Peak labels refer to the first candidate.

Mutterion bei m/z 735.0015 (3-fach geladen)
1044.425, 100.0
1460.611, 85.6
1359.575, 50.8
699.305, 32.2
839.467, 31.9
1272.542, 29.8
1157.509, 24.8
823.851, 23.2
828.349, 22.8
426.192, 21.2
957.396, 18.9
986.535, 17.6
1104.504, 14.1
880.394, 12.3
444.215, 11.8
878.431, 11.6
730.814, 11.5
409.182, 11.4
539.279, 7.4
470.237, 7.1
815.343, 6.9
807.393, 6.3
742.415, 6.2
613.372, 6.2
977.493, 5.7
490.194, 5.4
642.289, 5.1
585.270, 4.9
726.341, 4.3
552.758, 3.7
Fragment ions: 426.192 -> b(4)-H2O | 444.215 -> b(4) | 470.237 -> y(4) | 490.194 -> int. WTSD | 539.279 -> b(5)-H2O | 585.270 -> y(5) | 642.289 -> y(6) | 699.305 -> y(7) | 726.341 -> b(6)-NH3 | 730.814 -> y(14)(2+) | 815.343 -> y(15)-NH3(2+) | 823.851 -> y(15)(2+) | 828.349 -> y(8) | 880.394 -> y(16)(2+) | 957.396 -> y(9) | 1044.425 -> y(10) | 1157.509 -> y(11) | 1272.542 -> y(12) | 1359.575 -> y(13) | 1460.611 -> y(14)
Hits: {"DNLTLWTSDISEEGGDDAHK": "firm, 99%"}
Mods: none
Elemental formula: C92H139N25O38
Matched intensity: 81%
Bond coverage: 13 of 19
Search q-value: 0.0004

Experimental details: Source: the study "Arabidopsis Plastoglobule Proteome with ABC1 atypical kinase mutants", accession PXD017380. The origin of the sample is Arabidopsis thaliana. Conditions of this sample: strain: Col-0; time: 2.5 weeks growth; medium: soil, 16 hour photoperiod. Protease for the digest: trypsin. Instrument: Q Exactive.